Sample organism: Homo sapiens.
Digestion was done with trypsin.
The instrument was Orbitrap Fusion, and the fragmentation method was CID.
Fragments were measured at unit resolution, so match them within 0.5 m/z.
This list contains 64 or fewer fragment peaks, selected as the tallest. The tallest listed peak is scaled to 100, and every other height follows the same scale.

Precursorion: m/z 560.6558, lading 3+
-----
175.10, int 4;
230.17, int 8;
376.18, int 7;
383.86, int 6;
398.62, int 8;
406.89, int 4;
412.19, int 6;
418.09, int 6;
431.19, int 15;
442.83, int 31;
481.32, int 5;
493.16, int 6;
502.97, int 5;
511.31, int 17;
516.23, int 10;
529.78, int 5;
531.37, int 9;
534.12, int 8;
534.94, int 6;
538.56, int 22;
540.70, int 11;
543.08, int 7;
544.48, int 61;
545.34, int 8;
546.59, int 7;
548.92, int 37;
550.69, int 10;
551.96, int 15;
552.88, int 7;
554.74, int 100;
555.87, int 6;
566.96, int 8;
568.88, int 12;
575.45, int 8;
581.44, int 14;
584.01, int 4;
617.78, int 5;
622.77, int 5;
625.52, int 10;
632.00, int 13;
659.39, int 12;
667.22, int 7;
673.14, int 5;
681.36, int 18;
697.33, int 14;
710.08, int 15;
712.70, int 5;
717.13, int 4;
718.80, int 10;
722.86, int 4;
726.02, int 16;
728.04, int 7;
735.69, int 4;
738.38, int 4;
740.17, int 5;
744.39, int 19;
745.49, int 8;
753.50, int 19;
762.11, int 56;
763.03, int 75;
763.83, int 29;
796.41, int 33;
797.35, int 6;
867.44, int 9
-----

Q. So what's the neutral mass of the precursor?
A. The neutral mass is 1678.946 Da, from (m/z − 1.00728) × 3.

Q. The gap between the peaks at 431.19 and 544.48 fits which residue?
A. The two peaks differ by 113.29; this matches leucine or isoleucine (L/I), residue mass 113.08.

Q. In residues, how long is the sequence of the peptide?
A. 14 residues long.

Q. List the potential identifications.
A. [+229.1629]-GGSLPSRHQIVGSR
Est. probability: 0.99

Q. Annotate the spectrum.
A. 175.10: y1; 398.62: y7^2; 418.09: y4; 431.19: b3; 442.83: b7^2; 511.31: b8^2 or y9-H2O^2; 516.23: a4; 531.37: y5; 544.48: b4; 545.34: b4 iso1; 554.74: parent-H2O^3; 568.88: y10^2; 575.45: b9^2; 625.52: y11^2; 632.00: b10^2; 659.39: y6; 681.36: b11^2; 697.33: y13^2; 710.08: b12^2; 744.39: b13-H2O^2; 753.50: b13^2; 796.41: y7; 797.35: y7 iso1